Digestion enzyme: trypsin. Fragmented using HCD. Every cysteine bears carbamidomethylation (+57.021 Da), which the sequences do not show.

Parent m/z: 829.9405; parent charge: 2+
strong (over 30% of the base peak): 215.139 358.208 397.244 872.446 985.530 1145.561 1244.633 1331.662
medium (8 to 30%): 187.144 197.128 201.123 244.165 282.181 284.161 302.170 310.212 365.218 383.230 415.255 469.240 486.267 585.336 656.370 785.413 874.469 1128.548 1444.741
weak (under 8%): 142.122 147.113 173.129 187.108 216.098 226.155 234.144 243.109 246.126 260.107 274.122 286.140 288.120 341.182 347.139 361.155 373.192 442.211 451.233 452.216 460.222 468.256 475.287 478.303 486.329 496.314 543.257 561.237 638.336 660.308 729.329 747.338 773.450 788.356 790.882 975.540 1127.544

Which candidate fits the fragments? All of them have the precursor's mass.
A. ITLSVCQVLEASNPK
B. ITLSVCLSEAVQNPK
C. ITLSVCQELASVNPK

Which one? B, ITLSVCLSEAVQNPK.

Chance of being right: 0.99
Ion assignments: y1 (147.113), LS-CO internal (173.129), SV internal (187.108), a2 (187.144), b2-H2O (197.128), LS internal (201.123), b2 (215.139), y2-H2O (226.155), QN internal (243.109), y2 (244.165), CL-CO internal (246.126), VC internal (260.107), CL internal (274.122), TLS-H2O internal (284.161), SEA internal (288.120), TLS internal (302.170), b3-H2O (310.212), y3-NH3 (341.182), SVC internal (347.139), y3 (358.208), CLS internal (361.155), VCL internal (373.192), b4-H2O (397.244), b4 (415.255), LSVC internal (460.222), y4-H2O (468.256), y4-NH3 (469.240), y4 (486.267), b5-H2O (496.314), y5 (585.336), y6 (656.370), y7 (785.413), y8 (872.446), b8 (874.469), y9 (985.530), y10-H2O (1127.544), y10 (1145.561), y11 (1244.633), y12 (1331.662), y13 (1444.741)
Probable co-eluting peptide: VADLNNEIAAASSEQTTGIQQISK, charge 3, m/z 830.09; its peaks: y2 (234.144), b3 (286.140), y4 (475.287), y7 (773.450), y9 (975.540)